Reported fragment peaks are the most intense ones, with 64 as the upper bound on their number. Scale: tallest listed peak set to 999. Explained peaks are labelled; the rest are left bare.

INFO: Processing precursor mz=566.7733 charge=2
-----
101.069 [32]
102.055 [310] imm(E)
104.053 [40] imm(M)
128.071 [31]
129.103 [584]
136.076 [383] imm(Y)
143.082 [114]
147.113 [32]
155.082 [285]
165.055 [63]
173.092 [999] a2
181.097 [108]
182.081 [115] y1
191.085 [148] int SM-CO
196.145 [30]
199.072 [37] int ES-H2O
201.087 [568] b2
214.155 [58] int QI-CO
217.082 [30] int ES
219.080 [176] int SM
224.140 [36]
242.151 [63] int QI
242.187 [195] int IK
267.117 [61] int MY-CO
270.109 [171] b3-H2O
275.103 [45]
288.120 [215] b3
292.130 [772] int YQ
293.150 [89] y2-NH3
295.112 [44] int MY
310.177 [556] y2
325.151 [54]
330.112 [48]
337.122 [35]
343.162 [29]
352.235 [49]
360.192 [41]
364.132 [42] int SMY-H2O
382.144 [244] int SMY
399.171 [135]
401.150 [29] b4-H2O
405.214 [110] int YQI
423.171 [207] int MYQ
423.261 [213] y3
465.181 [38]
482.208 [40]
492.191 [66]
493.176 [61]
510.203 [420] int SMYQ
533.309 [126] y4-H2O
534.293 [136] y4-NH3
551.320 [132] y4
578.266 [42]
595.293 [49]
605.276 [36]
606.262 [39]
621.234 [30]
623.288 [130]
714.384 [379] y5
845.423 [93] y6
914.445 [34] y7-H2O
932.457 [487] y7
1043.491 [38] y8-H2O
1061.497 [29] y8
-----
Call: AESMYQIKY
Probability correct: 99%
Modified residues: none; Molecular formula: C51H77N11O16S; Theoretical neutral mass: 1131.5270 Da; Mass error: +4.4 ppm; Explained intensity: 77%; Bonds covered: 8 of 8; Source protein: Keratin, type II cytoskeletal 8 (KRT8, P05787); Species: Homo sapiens; Measured neutral mass: 1131.532 Da; Order not shown by the fragments: none

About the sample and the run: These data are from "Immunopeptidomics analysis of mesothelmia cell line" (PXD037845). The specimen is from Homo sapiens. These peptides were analyzed without prior protease digestion. Spectra from Orbitrap Fusion.